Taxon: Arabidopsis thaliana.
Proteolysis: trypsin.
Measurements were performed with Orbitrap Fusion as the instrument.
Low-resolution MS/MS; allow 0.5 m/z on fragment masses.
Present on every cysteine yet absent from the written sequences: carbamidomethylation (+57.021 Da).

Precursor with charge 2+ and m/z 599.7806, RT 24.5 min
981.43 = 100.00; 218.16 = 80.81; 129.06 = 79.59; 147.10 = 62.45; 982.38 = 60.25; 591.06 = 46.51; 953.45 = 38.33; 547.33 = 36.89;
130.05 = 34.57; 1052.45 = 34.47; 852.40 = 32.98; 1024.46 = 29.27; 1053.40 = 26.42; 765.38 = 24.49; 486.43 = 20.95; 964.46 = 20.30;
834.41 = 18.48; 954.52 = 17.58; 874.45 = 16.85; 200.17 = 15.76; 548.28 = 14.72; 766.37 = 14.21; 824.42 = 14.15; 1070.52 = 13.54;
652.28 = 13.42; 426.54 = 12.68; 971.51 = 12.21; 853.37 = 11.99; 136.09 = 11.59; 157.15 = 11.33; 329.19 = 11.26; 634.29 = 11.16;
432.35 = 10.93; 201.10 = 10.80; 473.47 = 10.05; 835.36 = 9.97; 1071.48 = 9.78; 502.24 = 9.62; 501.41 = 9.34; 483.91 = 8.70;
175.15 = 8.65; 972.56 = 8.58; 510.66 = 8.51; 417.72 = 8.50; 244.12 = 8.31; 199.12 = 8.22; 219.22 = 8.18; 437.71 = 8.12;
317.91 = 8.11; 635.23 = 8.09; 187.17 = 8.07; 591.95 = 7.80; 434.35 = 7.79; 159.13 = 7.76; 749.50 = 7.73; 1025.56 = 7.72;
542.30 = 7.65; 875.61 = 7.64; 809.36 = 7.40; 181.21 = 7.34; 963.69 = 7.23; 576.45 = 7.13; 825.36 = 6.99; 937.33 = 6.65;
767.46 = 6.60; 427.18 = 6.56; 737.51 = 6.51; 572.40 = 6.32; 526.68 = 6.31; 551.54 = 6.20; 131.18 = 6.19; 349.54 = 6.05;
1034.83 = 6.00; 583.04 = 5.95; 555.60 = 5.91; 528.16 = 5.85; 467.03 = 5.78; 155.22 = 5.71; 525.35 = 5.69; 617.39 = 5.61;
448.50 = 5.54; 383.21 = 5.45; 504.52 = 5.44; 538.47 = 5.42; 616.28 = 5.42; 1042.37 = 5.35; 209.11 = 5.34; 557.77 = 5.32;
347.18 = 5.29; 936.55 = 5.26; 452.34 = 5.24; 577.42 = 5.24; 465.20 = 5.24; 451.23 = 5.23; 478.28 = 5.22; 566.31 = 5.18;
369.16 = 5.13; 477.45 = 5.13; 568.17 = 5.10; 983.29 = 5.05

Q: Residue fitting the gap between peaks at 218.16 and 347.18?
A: A residue mass of 129.04, that of glutamate (E), matches the observed gap of 129.02.

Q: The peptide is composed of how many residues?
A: Residues: 10.

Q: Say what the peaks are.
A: 147.10 (y1) | 218.16 (y2) | 347.18 (y3) | 434.35 (y4) | 652.28 (y6) | 1042.37 (y9) | 432.35 (b3) | 547.33 (b4) | 634.29 (b5) | 765.38 (b6) | 852.40 (b7) | 981.43 (b8) | 1052.45 (b9) | 200.17 (y2-H2O) | 329.19 (y3-H2O) | 616.28 (b5-H2O) | 834.41 (b7-H2O) | 964.46 (b8-NH3) | 129.06 (a1) | 824.42 (a7) | 317.91 (b5(2+) or y6-H2O(2+)) | 1024.46 (y9-H2O or a9) | 591.06 (precursor-H2O(2+)) | 766.37 (b6 M+1) | 853.37 (b7 M+1) | 982.38 (b8 M+1) | 1053.40 (b9 M+1)

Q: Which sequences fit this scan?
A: RFQDSMSEAK
Assignment confidence: secure, 99%

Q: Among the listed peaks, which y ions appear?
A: y1, y2, y3, y4, y6 and y9.

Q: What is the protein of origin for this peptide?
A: Glycylpeptide N-tetradecanoyltransferase 1 (NMT1, Q9LTR9), residues 37 to 46.

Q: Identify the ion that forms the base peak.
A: The peak at m/z 981.43 comes from b8, that is, the first 8 residues (RFQDSMSE), charge 1+.

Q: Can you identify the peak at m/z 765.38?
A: For m/z 765.38, the assignment is b6: the first 6 residues (RFQDSM), charge 1+.